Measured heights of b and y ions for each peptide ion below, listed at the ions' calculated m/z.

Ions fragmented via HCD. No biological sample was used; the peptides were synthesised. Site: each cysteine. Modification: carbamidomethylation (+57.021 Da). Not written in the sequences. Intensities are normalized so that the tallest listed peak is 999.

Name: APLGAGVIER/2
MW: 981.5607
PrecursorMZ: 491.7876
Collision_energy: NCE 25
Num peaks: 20
169.097 321 b2
175.119 36 y1
282.181 129 b3
304.162 17 y2
322.690 9 y6²⁺
339.203 97 b4
407.743 74 y8²⁺
410.240 88 b5
417.246 64 y3
456.269 999 y9²⁺
467.261 13 b6
516.314 36 y4
566.330 22 b7
573.336 245 y5
644.373 149 y6
679.414 9 b8
701.394 736 y7
808.456 12 b9
814.478 463 y8
911.531 32 y9

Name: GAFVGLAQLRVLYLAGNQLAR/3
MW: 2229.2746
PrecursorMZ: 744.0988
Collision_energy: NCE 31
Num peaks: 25
129.066 16 b2
175.119 117 y1
246.156 22 y2
276.134 366 b3
375.203 61 b4
421.746 28 y8²⁺
507.298 27 b10²⁺
545.308 30 b6
556.832 21 b11²⁺
601.342 35 y5
613.374 69 b12²⁺
616.345 21 b7
658.363 312 y6
687.404 67 y12²⁺
729.400 281 y7
744.404 654 b8
807.976 118 y14²⁺
842.484 106 y8
843.494 415 y15²⁺
872.499 29 b17²⁺
900.036 170 y16²⁺
928.547 999 y17²⁺
978.081 252 y18²⁺
1005.548 145 y9
1112.657 38 b11

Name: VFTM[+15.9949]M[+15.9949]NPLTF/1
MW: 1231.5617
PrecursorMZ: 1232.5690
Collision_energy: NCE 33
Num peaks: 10
247.144 128 b2
267.134 324 y2
348.192 232 b3
477.271 769 y4
495.227 403 b4
591.314 129 y5
642.263 630 b5
756.305 999 b6
853.358 281 b7
966.442 208 b8

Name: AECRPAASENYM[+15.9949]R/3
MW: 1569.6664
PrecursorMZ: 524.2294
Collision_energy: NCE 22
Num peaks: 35
175.119 20 y1
201.087 286 b2
243.112 12 y3²⁺
259.113 20 b4²⁺
300.134 39 y4²⁺
307.639 12 b5²⁺
322.154 40 y2
343.158 79 b6²⁺
361.118 25 b3
378.677 180 b7²⁺
408.171 129 y6²⁺
422.193 121 b8²⁺
443.690 35 y7²⁺
485.218 100 y3
486.714 127 b9²⁺
517.219 36 b4
527.735 39 y9²⁺
543.735 65 b10²⁺
599.261 236 y4
605.785 86 y10²⁺
614.271 3 b5
625.267 23 b11²⁺
685.309 53 b6
685.801 999 y11²⁺
698.785 9 b12²⁺
728.303 83 y5
750.322 90 y12²⁺
756.346 117 b7
815.335 92 y6
843.378 40 b8
886.372 27 y7
957.409 3 y8
972.420 26 b9
1054.462 5 y9
1086.463 6 b10

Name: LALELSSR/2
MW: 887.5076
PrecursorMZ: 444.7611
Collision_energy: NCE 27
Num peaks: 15
175.119 24 y1
185.128 555 b2
231.637 3 y4²⁺
262.151 32 y2
296.158 5 y5²⁺
298.213 86 b3
349.183 215 y3
352.701 136 y6²⁺
388.219 8 y7²⁺
427.255 56 b4
462.267 596 y4
540.339 4 b5
591.310 671 y5
704.394 999 y6
775.431 397 y7

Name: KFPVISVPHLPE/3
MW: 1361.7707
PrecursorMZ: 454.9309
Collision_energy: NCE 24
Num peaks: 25
148.060 46 y1
245.113 108 y2
276.171 20 b2
293.192 16 b5²⁺
296.658 120 y5²⁺
336.708 103 b6²⁺
346.192 40 y6²⁺
358.197 79 y3
373.223 25 b3
386.242 4 b7²⁺
389.708 29 y7²⁺
446.250 24 y8²⁺
472.292 653 b4
495.256 25 y4
503.298 41 b9²⁺
544.311 17 y10²⁺
559.840 42 b10²⁺
585.376 180 b5
592.309 999 y5
608.366 7 b11²⁺
672.408 306 b6
691.377 83 y6
771.476 31 b7
778.409 276 y7
891.493 11 y8

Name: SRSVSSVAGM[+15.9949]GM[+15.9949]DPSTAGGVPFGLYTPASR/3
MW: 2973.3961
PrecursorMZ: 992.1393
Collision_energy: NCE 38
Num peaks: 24
175.119 209 y1
244.140 32 b2
259.140 29 b5²⁺
262.151 44 y2
331.172 32 b3
333.188 37 y3
430.241 452 y4
517.273 75 b5
531.289 142 y5
554.793 40 y10²⁺
604.305 102 b6
694.352 218 y6
703.373 185 b7
774.410 213 b8
807.436 76 y7
831.432 84 b9
864.457 322 y8
978.467 78 b10
1011.526 163 y9
1108.579 999 y10
1264.668 48 y12
1297.551 70 b13
1321.690 141 y13
1392.727 62 y14

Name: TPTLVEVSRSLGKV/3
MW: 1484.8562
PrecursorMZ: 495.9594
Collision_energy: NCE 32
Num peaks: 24
118.086 252 y1
199.108 734 b2
246.181 106 y2
300.155 150 b3
303.203 140 y3
373.730 43 y7²⁺
413.239 75 b4
423.264 180 y8²⁺
487.785 514 y9²⁺
512.308 90 b5
535.796 40 b10²⁺
537.319 954 y10²⁺
593.861 682 y11²⁺
620.848 42 b12²⁺
641.350 44 b6
644.385 999 y12²⁺
659.420 53 y6
684.896 48 b13²⁺
692.912 241 y13²⁺
746.452 298 y7
845.520 302 y8
974.563 560 y9
1073.631 289 y10
1186.715 48 y11

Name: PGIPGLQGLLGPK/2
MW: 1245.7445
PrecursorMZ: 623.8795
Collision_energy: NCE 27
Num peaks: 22
155.081 310 b2
244.166 12 y2
268.166 356 b3
301.187 22 y3
365.218 24 b4
414.271 11 y4
422.240 6 b5
490.300 804 y10²⁺
527.355 3 y5
535.324 12 b6
546.842 72 y11²⁺
584.377 34 y6
663.382 10 b7
712.435 33 y7
825.519 15 y8
833.488 3 b9
882.541 69 y9
946.572 10 b10
979.594 999 y10
1003.594 3 b11
1092.678 13 y11
1149.699 32 y12

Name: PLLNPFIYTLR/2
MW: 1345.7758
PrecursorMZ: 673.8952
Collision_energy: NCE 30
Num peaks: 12
175.119 148 y1
211.144 764 b2
324.228 286 b3
438.271 288 b4
455.263 161 y7²⁺
552.314 130 y4
665.398 110 y5
812.466 114 y6
909.519 999 y7
1023.562 473 y8
1136.646 389 y9
1249.730 89 y10

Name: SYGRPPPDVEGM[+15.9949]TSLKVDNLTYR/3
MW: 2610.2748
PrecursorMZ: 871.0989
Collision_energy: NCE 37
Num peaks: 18
175.119 295 y1
338.182 83 y2
439.230 73 y3
464.225 786 b4
485.243 59 b9²⁺
504.777 64 y8²⁺
578.275 91 b11²⁺
666.357 546 y5
781.384 586 y6
870.410 999 b8
880.452 847 y7
969.479 267 b9
1008.547 578 y8
1098.521 301 b10
1121.631 303 y9
1155.543 288 b11
1208.663 285 y10
1309.711 81 y11

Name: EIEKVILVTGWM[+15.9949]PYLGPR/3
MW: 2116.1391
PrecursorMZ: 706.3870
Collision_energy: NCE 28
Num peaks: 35
175.119 10 y1
243.134 22 b2
272.172 19 y2
329.193 108 y3
351.700 116 y6²⁺
372.177 7 b3
413.258 9 b7²⁺
425.218 70 y7²⁺
442.277 60 y4
462.792 10 b8²⁺
500.271 11 b4
513.316 10 b9²⁺
518.258 43 y8²⁺
541.826 10 b10²⁺
546.768 10 y9²⁺
597.292 50 y10²⁺
599.340 37 b5
605.341 39 y5
634.866 17 b11²⁺
646.826 7 y11²⁺
702.393 999 y6
708.384 39 b12²⁺
712.424 61 b6
825.508 88 b7
849.429 175 y7
924.576 94 b8
938.013 8 y16²⁺
1025.624 35 b9
1035.508 36 y8
1082.646 93 b10
1092.530 62 y9
1193.577 51 y10
1268.725 20 b11
1292.646 6 y11
1415.760 11 b12